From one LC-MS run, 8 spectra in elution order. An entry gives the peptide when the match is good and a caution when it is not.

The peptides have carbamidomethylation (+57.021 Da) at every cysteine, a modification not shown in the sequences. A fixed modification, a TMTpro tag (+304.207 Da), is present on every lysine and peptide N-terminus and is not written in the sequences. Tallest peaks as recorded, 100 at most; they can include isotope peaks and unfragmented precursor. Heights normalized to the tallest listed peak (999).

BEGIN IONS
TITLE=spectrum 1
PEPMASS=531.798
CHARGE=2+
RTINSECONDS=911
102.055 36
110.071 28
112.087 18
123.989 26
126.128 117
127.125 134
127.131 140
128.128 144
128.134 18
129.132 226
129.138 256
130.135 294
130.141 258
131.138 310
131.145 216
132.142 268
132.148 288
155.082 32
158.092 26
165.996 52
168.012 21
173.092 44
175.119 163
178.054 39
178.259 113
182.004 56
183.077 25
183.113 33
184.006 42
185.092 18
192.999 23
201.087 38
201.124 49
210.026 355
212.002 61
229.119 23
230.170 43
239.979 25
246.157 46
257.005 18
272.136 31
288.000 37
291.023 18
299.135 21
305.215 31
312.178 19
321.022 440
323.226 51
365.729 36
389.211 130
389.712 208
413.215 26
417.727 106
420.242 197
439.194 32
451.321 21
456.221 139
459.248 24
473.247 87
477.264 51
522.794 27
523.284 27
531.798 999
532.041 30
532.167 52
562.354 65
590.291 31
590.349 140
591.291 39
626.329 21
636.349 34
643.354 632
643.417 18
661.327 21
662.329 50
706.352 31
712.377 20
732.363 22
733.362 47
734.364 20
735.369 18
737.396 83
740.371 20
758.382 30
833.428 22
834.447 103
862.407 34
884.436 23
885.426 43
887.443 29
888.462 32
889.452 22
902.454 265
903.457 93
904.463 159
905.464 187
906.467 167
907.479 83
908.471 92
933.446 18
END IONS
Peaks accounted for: none
Possible sequences: not identified

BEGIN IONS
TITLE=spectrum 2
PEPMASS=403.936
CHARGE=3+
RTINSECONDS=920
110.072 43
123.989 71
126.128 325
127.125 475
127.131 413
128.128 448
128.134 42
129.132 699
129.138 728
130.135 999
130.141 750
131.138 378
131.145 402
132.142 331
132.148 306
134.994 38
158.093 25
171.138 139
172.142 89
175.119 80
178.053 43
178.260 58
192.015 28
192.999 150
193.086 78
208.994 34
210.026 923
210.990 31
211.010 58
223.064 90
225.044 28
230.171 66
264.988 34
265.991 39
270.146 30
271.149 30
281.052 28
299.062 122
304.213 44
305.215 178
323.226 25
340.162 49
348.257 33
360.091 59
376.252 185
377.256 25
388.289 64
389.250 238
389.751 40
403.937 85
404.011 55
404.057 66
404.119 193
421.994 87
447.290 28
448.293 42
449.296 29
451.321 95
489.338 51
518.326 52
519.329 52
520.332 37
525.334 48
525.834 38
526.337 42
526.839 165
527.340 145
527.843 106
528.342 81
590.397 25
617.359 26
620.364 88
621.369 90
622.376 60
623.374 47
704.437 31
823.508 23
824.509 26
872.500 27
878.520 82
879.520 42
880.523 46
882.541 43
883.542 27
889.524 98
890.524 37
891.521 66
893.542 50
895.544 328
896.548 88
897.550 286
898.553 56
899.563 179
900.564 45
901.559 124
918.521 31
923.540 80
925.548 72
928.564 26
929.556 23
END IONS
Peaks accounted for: none
Possible sequences: none found

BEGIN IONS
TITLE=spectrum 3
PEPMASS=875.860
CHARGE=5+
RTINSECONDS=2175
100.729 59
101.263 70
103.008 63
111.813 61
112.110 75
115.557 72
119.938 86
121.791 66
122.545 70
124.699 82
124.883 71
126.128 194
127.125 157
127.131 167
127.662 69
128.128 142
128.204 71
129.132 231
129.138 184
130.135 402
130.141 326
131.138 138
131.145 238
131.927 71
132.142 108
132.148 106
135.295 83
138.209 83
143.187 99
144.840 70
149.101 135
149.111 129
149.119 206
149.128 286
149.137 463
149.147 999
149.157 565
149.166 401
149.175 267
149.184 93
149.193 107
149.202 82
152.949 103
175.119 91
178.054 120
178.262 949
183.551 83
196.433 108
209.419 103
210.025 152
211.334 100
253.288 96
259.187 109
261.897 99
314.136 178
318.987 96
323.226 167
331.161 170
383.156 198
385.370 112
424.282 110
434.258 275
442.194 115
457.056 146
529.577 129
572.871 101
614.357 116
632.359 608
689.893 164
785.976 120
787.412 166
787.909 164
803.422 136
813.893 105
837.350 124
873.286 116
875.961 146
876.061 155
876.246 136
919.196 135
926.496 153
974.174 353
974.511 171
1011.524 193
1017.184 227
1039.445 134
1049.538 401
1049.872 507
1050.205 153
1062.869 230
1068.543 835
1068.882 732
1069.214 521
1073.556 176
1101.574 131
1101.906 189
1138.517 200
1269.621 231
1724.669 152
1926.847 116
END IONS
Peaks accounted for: none
Possible sequences: unassigned

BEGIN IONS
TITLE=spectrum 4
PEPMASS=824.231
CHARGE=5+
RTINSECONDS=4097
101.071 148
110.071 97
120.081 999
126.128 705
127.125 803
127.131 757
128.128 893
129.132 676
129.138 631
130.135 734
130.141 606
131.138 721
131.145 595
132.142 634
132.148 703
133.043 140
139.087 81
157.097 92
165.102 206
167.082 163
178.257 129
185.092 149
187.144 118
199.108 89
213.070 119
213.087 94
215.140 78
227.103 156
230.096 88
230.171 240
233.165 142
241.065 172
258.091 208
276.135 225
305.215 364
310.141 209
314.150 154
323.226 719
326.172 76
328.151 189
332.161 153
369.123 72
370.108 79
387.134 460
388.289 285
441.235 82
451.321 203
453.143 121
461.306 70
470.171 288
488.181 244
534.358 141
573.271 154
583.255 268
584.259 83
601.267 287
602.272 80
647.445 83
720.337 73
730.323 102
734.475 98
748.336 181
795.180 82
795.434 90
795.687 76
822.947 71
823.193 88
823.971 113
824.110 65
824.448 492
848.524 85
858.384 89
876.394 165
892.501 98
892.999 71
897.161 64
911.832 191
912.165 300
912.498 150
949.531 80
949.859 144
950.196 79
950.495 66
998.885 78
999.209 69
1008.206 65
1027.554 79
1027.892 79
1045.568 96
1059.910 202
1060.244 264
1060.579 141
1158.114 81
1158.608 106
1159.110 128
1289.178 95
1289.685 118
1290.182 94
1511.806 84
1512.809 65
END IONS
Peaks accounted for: none
Possible sequences: unknown

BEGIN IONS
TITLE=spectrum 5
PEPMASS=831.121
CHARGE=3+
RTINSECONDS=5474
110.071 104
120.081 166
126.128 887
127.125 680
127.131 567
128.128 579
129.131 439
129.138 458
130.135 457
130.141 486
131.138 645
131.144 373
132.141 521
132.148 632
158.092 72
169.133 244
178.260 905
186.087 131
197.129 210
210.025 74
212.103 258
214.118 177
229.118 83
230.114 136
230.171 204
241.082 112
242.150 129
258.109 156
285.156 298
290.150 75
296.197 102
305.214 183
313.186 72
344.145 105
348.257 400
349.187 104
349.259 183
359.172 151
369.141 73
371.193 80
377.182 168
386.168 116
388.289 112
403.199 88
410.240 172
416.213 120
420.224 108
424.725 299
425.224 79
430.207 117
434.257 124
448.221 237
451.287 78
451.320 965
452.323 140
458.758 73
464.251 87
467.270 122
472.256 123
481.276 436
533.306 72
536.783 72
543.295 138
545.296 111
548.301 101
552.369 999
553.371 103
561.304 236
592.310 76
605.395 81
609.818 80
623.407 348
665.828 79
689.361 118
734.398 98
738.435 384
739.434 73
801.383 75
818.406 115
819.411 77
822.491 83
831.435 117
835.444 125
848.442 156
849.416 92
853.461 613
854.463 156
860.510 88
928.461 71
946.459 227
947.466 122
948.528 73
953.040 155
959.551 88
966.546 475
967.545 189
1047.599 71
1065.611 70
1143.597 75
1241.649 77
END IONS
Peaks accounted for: none
Possible sequences: no reliable match

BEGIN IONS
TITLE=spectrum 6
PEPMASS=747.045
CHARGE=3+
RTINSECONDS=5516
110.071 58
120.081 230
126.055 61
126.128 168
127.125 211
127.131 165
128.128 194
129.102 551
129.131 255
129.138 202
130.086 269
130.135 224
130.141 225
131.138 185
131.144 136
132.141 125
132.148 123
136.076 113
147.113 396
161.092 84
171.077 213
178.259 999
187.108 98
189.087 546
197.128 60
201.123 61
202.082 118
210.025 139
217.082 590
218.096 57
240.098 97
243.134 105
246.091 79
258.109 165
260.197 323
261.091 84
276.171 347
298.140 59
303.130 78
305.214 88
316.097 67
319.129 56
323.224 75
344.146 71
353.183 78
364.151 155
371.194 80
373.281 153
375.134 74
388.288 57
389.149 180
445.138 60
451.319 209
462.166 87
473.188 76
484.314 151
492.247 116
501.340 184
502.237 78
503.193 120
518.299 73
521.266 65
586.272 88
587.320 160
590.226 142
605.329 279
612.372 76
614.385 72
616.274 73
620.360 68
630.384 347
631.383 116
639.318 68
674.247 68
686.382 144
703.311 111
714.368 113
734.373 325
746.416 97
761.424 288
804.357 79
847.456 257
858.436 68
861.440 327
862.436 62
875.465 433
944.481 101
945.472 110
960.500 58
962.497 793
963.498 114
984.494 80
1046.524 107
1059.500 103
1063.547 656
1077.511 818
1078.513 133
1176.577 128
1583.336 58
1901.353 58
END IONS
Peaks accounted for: none
Possible sequences: unknown

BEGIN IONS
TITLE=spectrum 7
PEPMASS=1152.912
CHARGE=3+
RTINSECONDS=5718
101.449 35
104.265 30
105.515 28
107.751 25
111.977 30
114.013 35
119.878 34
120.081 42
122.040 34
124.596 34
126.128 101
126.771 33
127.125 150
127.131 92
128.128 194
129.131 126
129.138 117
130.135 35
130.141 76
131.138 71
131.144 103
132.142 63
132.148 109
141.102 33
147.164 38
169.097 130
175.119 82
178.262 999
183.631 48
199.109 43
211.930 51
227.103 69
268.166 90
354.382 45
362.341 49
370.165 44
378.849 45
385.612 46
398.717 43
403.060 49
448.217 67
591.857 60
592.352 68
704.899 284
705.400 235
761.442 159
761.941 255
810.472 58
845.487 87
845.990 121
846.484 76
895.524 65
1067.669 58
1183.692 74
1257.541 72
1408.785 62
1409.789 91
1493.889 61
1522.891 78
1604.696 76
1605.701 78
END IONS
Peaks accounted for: 120.081 [immonium F], 126.128 [reporter], 127.125 [reporter], 127.131 [reporter], 128.128 [reporter], 129.131 [reporter], 129.138 [reporter], 130.135 [reporter], 130.141 [reporter], 131.138 [reporter], 131.144 [reporter], 132.142 [reporter], 132.148 [reporter], 175.119 [y1], 268.166 [int(PAV)], 448.217 [y4], 591.857 [b7(2+)], 704.899 [b9(2+)], 705.400 [b9(2+) 13C], 761.442 [b10(2+)], 761.941 [b10(2+) 13C], 845.487 [b12(2+)], 845.990 [b12(2+) 13C], 846.484 [b12(2+) 13C2], 1257.541 [y12-64], 1408.785 [b9], 1409.789 [b9 13C], 1604.696 [y15-64], 1605.701 [y15-64 13C]
Possible sequences:
- FRLNFLSPELPAVAEFSTNETM(ox)GHSADR - low, 60%

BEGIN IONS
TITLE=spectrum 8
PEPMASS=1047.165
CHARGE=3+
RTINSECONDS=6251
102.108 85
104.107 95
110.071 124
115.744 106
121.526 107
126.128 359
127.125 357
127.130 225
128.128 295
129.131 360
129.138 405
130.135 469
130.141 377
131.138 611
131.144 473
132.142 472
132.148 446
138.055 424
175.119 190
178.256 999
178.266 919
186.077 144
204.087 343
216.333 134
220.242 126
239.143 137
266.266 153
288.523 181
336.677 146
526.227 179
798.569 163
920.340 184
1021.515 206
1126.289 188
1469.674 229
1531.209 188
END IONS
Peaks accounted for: none
Possible sequences: none found

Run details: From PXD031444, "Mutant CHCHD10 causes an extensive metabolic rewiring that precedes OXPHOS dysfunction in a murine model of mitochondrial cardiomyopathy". Species sampled: Mus musculus. Sample details: material: heart. Proteins were proteolysed with trypsin. MS instrument: Orbitrap Fusion Lumos | fragmentation: HCD.